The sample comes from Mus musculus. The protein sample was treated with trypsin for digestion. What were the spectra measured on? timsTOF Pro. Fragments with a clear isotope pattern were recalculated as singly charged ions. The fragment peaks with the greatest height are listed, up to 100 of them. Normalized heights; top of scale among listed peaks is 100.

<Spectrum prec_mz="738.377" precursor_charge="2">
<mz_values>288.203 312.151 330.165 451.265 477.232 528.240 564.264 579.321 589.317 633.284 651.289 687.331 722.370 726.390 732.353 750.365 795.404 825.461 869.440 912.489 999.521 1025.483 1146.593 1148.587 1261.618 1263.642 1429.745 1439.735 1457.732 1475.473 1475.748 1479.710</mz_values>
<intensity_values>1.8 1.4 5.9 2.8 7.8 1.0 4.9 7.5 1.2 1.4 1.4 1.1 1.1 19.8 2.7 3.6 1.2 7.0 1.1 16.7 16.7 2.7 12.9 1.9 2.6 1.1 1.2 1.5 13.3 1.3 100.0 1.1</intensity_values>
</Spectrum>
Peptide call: K(+86.04)DFSSVFQYLR
Estimated confidence: very likely
Modifications: hydroxyisobutyrylation on K1
Molecular formula: C69H102N16O20
Monoisotopic mass: 1474.7456 Da
Bond coverage: 9 of 10
Taxon: Mus musculus
Observed mass: 1474.739 Da
Order not shown by the fragments: L10-R11
Identified fragments: 288.203 -> y2, 312.151 -> b2-H2O, 330.165 -> b2, 451.265 -> y3, 477.232 -> b3, 564.264 -> b4, 579.321 -> y4, 633.284 -> b5-H2O, 651.289 -> b5, 722.370 -> a6, 726.390 -> y5, 732.353 -> b6-H2O, 750.365 -> b6, 825.461 -> y6, 912.489 -> y7, 999.521 -> y8, 1025.483 -> b8, 1146.593 -> y9, 1261.618 -> y10, 1475.748 -> p